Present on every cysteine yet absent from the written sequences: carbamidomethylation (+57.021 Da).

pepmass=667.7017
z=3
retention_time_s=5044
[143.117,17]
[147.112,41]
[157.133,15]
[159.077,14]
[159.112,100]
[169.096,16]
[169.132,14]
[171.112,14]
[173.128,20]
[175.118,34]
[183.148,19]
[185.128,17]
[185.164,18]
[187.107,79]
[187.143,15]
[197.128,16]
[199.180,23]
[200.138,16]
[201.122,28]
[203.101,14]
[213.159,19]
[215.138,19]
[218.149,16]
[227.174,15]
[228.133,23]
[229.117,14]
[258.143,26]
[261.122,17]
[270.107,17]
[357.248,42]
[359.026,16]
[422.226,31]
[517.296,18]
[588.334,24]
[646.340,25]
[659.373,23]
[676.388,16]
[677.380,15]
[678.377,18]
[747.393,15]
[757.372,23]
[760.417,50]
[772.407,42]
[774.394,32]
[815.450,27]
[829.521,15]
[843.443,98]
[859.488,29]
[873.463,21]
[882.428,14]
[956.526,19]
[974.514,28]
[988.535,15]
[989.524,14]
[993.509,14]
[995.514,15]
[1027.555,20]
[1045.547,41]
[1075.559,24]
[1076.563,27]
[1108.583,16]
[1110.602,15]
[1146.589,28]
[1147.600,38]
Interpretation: RPIYAGNAIATVQSSDPIK
ID confidence: highly likely, 90%
Modifications: none
Elemental formula: C88H145N25O28
Cleavages seen: 9 of 18
Matched peaks:
m/z 147.112: y1+
m/z 175.118: b3-H2O++
m/z 357.248: y3+
m/z 422.226: b8++
m/z 646.340: y6+
m/z 678.377: b13++
m/z 757.372: y7-NH3+
m/z 772.407: b7+
m/z 774.394: y7+
m/z 815.450: a8+
m/z 843.443: b8+
m/z 873.463: y8+
m/z 956.526: b9+
m/z 974.514: y9+
m/z 1027.555: b10+
m/z 1045.547: y10+
m/z 1110.602: b11-H2O+

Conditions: Cleaved with trypsin. Spectra were acquired by HCD fragmentation; the instrument was Q Exactive Plus.